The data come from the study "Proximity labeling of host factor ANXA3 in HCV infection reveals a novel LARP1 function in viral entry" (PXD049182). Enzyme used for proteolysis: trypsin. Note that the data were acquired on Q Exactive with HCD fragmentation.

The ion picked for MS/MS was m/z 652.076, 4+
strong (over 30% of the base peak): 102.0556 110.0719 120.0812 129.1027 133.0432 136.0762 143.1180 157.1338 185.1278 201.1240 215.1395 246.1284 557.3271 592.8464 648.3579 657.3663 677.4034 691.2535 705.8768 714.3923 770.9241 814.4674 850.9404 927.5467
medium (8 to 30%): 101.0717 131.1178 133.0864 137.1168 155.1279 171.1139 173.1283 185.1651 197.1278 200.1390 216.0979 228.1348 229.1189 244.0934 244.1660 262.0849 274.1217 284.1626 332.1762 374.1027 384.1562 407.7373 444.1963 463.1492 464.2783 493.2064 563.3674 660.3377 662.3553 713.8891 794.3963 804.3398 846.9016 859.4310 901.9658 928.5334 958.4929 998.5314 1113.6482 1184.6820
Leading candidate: VEDM[+15.9949]AELTC[+57.0215]LNEASVLHNLK[+8.0142]ER[+10.0083] (almost certain)
PTMs: oxidation on M4, carbamidomethylation on C9, a heavy SILAC label on K20 and a heavy SILAC label on R22 | Molecular formula: C95[13C]12H179N25[15N]6O39S2 | Calculated monoisotopic mass: 2604.2643 Da | Explained intensity: 68% | Cleavages seen: 14 of 21 | From protein: Myosin-9 (MYH9, P35579) | Position in protein: 83-104
Peak identities: 185.1278 is y1, 563.3674 is y4, 677.4034 is y5, 814.4674 is y6, 407.7373 is y6++, 927.5467 is y7, 464.2783 is y7++, 1113.6482 is y9, 557.3271 is y9++, 1184.6820 is y10, 592.8464 is y10++, 657.3663 is y11++, 714.3923 is y12++, 770.9241 is y13++, 850.9404 is y14++, 229.1189 is b2, 691.2535 is b6, 804.3398 is b7, 648.3579 is y11-H2O++, 705.8768 is y12-NH3++, 201.1240 is a2, 197.1278 is internal LT-H2O, 200.1390 is internal LN-CO, 215.1395 is internal LT, 216.0979 is internal NE-CO, 228.1348 is internal LN, 244.0934 is internal NE, 246.1284 is internal C[+57.0215]L-CO, 262.0849 is internal TC[+57.0215], 274.1217 is internal C[+57.0215]L, 463.1492 is internal EDM[+15.9949]A, 102.0556 is immonium E, 110.0719 is immonium H, 133.0432 is immonium C(cam)